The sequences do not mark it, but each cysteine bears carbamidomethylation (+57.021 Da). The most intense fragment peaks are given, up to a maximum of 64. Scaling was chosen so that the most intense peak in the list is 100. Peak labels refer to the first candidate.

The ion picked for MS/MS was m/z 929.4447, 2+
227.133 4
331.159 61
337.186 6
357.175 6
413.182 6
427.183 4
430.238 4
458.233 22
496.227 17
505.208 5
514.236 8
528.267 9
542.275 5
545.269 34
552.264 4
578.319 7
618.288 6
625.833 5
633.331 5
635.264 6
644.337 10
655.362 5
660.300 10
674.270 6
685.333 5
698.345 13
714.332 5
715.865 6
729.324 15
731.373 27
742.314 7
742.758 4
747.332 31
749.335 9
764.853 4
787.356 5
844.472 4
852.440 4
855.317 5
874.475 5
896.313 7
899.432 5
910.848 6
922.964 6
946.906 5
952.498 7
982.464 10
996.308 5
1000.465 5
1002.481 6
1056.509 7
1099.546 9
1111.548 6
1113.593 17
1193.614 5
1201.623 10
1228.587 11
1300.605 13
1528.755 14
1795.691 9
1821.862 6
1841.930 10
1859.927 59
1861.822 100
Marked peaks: y_3 331.159, b_4 542.275, b_5 655.362, b_7 899.432, b_8-H2O 982.464, b_8 1000.465, b_9 1099.546, b_11 1300.605
Possible peptides:
1. HQLYIDETVNSNIPTN, medium, 70%

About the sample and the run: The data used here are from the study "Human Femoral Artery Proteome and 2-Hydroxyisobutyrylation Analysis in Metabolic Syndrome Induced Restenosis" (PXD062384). The biological material was derived from Homo sapiens. Digestion protease: trypsin. Source instrument: timsTOF Pro. Fragment m/z values are singly charged equivalents where a charge could be assigned, and as recorded otherwise.